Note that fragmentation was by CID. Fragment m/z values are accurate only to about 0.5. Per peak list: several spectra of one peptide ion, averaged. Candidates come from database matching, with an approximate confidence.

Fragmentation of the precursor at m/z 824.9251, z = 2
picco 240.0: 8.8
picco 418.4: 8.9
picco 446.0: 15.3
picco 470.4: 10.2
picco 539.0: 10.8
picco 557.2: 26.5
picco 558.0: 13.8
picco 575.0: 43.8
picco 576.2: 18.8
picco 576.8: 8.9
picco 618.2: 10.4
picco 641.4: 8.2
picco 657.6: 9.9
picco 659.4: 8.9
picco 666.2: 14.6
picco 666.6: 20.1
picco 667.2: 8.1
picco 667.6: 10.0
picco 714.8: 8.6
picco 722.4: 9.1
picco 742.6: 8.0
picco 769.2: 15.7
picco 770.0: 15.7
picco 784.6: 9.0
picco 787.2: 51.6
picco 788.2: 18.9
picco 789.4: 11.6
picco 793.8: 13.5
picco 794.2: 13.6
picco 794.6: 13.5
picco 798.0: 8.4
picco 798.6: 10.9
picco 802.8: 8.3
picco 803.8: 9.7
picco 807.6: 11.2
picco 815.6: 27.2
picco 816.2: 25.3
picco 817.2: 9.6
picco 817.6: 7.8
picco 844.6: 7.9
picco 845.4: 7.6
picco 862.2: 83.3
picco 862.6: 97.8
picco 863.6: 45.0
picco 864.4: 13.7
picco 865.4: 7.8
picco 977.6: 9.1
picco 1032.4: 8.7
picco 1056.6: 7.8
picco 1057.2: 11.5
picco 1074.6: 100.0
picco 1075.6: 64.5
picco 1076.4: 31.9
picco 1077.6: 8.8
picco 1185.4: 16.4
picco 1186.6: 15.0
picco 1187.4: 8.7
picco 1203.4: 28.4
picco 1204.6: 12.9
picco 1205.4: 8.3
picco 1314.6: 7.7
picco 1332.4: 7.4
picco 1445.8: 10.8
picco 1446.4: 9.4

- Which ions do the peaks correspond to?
    446.0 b4
  557.2 b5-H2O
  575.0 b5
  618.2 y6
  666.2 y12++
  769.2 b7-H2O
  770.0 b7-NH3
  787.2 b7
  788.2 b7 isotope
  815.6 precursor-H2O++
  862.6 y8
  863.6 y8 isotope
  1056.6 y10-H2O
  1074.6 y10
  1075.6 y10 isotope
  1185.4 y11-H2O
  1186.6 y11-H2O isotope
  1203.4 y11
  1204.6 y11 isotope
  1332.4 b12

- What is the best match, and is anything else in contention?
  TSEKEPDPFSLTIGK
Estimated probability: 99%

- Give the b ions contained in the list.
  b4, b5, b7 and b12.

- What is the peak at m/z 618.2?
  That's y6 at m/z 618.2, in other words the last 6 residues (SLTIGK), charge 1+.

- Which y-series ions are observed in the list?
  y6, y8, y10, y11 and y12.

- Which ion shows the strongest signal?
  The peak at m/z 1074.6 is y10: the last 10 residues (PDPFSLTIGK), charge 1+.